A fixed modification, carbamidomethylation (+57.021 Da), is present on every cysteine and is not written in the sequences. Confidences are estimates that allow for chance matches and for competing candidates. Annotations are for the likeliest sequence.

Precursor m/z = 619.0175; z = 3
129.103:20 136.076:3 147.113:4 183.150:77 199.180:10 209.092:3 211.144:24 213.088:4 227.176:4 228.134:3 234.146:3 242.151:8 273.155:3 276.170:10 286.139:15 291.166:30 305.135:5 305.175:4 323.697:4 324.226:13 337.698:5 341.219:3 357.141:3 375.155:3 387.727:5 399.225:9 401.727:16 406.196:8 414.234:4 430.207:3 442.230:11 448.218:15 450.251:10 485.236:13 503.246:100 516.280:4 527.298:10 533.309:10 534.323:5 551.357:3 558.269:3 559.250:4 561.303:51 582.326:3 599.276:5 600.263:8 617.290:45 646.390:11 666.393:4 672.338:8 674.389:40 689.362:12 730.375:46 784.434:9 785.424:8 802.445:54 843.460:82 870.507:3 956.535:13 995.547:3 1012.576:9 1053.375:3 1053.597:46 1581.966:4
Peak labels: 147.11 [y1], 234.15 [y2], 291.17 [y3], 406.20 [y4], 503.25 [y5], 617.29 [y6], 730.38 [y7], 843.46 [y8], 956.54 [y9], 1053.60 [y10], 527.30 [y10++], 276.17 [b2], 448.22 [b4], 561.30 [b5], 674.39 [b6], 337.70 [b6++], 802.45 [b7], 401.73 [b7++], 450.25 [b8++], 1012.58 [b9], 129.10 [y1-H2O], 273.16 [y3-H2O], 485.24 [y5-H2O], 599.28 [y6-H2O], 600.26 [y6-NH3], 582.33 [y11-H2O++], 430.21 [b4-H2O], 784.43 [b7-H2O], 785.42 [b7-NH3], 995.55 [b9-NH3], 533.31 [a5], 646.39 [a6], 183.15 [internal PI-CO], 199.18 [internal II-CO], 211.14 [internal PI], 213.09 [internal PD], 227.18 [internal II], 228.13 [internal LN], 242.15 [internal IQ], 286.14 [internal GDI], 324.23 [internal PIL], 341.22 [internal LLN], 357.14 [internal PDGS], 399.23 [internal GDII], 414.23 [internal KGDI], 551.36 [internal PILLN]
Interpretation: FKGDIIQPILLNPDGSK, probability 0.99
Calculated mass: 1854.0251 Da; Precursor mass error: +3.0 ppm; Share of listed intensity explained: 91%; Backbone bonds with an ion: 14 of 16; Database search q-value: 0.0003; Measured neutral mass: 1854.031 Da; Order taken from the database: F1-K2, G3-D4

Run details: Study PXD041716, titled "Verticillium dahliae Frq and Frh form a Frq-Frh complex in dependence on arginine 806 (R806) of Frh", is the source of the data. The sample derives from Verticillium dahliae JR2. Digest: trypsin. The mass spectrometer used was Q Exactive HF, with HCD as the fragmentation method.